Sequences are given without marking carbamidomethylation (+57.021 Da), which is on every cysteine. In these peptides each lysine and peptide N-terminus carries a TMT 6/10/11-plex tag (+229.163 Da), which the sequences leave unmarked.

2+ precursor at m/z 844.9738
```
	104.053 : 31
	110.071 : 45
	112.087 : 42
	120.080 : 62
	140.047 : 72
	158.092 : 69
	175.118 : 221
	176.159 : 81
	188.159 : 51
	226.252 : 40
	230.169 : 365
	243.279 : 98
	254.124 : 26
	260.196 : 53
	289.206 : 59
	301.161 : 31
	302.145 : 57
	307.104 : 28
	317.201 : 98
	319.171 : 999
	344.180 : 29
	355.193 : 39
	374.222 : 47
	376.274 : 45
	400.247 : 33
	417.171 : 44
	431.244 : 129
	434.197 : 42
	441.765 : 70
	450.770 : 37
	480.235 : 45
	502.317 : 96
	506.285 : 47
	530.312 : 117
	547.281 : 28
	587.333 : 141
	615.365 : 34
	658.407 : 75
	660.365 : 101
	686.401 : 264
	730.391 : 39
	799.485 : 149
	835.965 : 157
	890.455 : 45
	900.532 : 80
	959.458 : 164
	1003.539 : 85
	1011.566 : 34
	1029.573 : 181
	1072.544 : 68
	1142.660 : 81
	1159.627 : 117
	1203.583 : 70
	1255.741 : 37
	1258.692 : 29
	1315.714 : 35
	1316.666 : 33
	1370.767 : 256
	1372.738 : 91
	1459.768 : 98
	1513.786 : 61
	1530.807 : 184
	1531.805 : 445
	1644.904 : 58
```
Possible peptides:
#1 SGGVGVLTELLDGSR - near certain, 99%
Calculated monoisotopic mass: 1687.9308 Da; Mass error: +1.4 ppm; Cleavages seen: 13 of 14; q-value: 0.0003; Species: Nematostella vectensis
Assignments:
  319.171 y3
  230.169 intact tag
  686.401 b6
  1370.767 b12
  175.118 y1
  1029.573 b9
  835.965 precursor-H2O++
  799.485 b7
  587.333 b5
  431.244 b3
  530.312 b4
  1159.627 y11
  660.365 y6
  317.201 b1
  502.317 a4
  1372.738 y14
  1003.539 y9
  1142.660 b10
  900.532 b8
  658.407 a6
  158.092 y1-NH3
  289.206 a1
  302.145 y3-NH3
  374.222 b2
  890.455 y8
  417.171 y4-NH3
  434.197 y4
  112.087 immonium R-NH3
  1255.741 b11
  1315.714 y13
  1011.566 b9-H2O
  301.161 y3-H2O
  1258.692 y12
  344.180 int LTE
  547.281 y5

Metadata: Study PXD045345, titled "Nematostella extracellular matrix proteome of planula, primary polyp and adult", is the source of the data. Material from Nematostella vectensis was analysed. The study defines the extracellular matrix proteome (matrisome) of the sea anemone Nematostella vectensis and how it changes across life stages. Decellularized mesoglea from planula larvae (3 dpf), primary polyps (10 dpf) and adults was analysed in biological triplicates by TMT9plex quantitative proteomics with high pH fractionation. Sample conditions: material: decellularized mesoglea (extracellular matrix). The proteins underwent trypsin digestion. These spectra were measured on Q Exactive.